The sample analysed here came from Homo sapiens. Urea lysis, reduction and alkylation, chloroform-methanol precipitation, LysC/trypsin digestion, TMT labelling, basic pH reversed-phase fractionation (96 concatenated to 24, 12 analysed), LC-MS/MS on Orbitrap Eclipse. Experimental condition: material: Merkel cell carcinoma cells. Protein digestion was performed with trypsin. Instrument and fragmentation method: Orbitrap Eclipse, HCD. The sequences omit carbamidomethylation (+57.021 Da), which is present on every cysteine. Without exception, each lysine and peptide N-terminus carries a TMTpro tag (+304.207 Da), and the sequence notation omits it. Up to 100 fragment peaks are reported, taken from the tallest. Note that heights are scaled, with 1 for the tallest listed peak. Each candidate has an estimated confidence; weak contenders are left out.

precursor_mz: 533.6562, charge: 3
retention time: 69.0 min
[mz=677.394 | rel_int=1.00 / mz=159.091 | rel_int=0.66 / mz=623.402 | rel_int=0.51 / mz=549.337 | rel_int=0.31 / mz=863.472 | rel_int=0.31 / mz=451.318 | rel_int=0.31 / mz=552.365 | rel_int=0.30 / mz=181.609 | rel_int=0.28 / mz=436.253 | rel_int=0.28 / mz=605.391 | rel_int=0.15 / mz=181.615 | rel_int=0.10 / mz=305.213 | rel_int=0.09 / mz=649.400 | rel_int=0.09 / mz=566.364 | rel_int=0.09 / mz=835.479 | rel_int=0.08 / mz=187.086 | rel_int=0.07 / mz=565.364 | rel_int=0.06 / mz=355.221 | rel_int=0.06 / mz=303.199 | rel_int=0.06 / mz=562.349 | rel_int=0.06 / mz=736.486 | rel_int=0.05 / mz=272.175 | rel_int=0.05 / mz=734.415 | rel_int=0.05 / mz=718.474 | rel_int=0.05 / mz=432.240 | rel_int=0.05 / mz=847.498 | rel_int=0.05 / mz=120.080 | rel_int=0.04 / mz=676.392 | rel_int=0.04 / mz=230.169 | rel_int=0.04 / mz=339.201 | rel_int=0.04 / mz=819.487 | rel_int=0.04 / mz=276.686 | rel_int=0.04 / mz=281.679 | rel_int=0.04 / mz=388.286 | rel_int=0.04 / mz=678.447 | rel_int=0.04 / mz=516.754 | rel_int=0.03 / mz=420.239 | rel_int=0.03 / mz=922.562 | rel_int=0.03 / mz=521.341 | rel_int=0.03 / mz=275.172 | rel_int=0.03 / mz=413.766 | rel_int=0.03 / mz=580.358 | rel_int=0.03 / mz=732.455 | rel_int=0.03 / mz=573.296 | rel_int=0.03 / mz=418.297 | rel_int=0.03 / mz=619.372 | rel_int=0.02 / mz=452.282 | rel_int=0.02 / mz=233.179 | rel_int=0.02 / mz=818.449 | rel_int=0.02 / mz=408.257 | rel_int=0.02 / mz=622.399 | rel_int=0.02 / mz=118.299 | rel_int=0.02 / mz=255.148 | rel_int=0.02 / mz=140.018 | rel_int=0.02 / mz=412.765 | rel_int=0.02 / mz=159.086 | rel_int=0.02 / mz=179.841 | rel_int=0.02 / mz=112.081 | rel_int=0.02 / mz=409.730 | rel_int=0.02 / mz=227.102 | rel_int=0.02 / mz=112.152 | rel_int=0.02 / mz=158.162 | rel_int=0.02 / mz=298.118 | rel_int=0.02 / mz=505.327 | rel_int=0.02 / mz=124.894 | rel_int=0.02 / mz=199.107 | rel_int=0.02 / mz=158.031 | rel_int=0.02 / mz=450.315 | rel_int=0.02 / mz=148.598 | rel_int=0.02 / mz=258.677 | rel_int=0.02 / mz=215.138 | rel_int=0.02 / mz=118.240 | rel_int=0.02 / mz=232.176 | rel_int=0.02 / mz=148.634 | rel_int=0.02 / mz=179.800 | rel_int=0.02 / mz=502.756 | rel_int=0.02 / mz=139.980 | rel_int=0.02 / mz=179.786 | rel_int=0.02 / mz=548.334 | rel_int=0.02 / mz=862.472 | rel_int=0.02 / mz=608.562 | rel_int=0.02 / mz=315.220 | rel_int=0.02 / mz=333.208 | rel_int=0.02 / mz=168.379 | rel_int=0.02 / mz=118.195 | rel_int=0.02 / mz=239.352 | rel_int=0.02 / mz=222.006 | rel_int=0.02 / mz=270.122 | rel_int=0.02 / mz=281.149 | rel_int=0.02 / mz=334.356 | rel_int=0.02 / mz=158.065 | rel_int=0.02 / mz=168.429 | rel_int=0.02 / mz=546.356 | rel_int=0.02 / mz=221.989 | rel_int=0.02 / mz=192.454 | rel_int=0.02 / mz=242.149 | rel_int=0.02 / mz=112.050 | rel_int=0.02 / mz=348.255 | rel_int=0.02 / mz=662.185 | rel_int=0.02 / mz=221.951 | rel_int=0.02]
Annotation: 159.091 [imm(W)], 242.149 [internal LQ], 276.686 [y2^2+], 303.199 [y3-H2O^2+], 305.213 [intact tag], 408.257 [a1], 436.253 [b1], 451.318 [y1], 521.341 [a2], 549.337 [b2], 552.365 [y2], 605.391 [y3-H2O], 623.402 [y3], 649.400 [a3], 677.394 [b3], 718.474 [y4-H2O], 736.486 [y4], 835.479 [a4], 863.472 [b4], 922.562 [y5]
Possible peptides:
1. MLQWLATK	99%
Molecular formula: C62[13C]14H125N13[15N]4O17S | Matched intensity: 64% | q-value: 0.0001